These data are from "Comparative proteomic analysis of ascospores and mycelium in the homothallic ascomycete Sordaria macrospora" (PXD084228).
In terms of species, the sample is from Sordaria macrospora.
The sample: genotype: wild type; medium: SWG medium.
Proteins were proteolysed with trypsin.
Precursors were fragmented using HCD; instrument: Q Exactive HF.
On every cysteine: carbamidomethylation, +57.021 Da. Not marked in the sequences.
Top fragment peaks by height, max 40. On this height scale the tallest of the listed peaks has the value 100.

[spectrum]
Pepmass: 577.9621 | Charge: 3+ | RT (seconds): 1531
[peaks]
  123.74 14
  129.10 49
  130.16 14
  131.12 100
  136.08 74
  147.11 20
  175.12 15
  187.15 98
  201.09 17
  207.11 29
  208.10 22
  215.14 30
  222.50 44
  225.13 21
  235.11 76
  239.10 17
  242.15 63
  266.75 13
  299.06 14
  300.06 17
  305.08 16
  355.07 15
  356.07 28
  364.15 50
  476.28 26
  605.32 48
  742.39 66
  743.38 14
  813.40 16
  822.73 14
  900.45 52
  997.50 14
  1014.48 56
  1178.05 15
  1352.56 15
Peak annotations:
175.12 y1 +R
476.28 y4 +TLS
605.32 y5 +E
742.39 y6 +H
900.45 y8 +SA
1014.48 y9 +N
242.15 b2 +LQ
225.13 b2-NH3
364.15 int YAE
136.08 Y immonium
Candidate peptides:
1. LQYAEINSAHETLSR (confidence 99%)
Modified residues: none | Chemical formula: C74H118N22O26 | Calculated mass: 1730.8588 Da | Error: +3.3 ppm | Matched intensity: 40% | Backbone bonds with an ion: 7 of 14 | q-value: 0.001 | Species: Sordaria macrospora | Precursor neutral mass: 1730.864 Da